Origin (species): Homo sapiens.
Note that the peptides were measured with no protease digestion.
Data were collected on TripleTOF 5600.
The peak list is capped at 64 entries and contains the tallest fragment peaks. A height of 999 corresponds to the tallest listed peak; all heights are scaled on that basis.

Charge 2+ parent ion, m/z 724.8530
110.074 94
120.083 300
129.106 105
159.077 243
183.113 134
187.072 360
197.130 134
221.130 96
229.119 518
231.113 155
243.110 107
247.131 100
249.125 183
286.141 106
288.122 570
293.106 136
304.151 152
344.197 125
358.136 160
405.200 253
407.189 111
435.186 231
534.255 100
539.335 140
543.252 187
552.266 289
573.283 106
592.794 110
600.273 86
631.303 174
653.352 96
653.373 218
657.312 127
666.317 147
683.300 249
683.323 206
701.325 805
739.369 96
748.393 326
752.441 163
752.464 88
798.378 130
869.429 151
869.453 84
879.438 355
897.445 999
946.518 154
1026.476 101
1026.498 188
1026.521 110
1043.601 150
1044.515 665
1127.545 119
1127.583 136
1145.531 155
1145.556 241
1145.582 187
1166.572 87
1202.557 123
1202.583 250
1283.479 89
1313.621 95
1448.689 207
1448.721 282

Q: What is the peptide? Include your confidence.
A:
1. AGNDGKGTPVFTGEV - 0.99

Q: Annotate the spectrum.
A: immonium F = 120.08, int(GT) = 159.08, int(GE) = 187.07, int(PV) = 197.13, int(FT-28) = 221.13, y2-18 = 229.12, int(FT-18) = 231.11, b3 = 243.11, y2 = 247.13, int(FT) = 249.13, y3-18 = 286.14, int(TGE) = 288.12, y3 = 304.15, int(PVF) = 344.20, b4 = 358.14, y4 = 405.20, int(FTGE) = 435.19, y5-18 = 534.26, b6 = 543.25, y5 = 552.27, b12^2+ = 573.28, b13-18^2+ = 592.79, b7 = 600.27, b14-18^2+ = 657.31, b14^2+ = 666.32, b8 = 701.33, y7 = 748.39, b9 = 798.38, a10 = 869.45, b10-18 = 879.44, b10 = 897.45, b11-18 = 1026.50, b11 = 1044.52, b12-18 = 1127.55, b12 = 1145.56, b13 = 1202.58, b14-18 = 1313.62

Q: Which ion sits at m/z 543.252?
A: m/z 543.252: b6, the first 6 residues (AGNDGK), charge 1+.

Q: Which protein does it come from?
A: Cation-independent mannose-6-phosphate receptor (IGF2R, P11717), residues 438 to 452.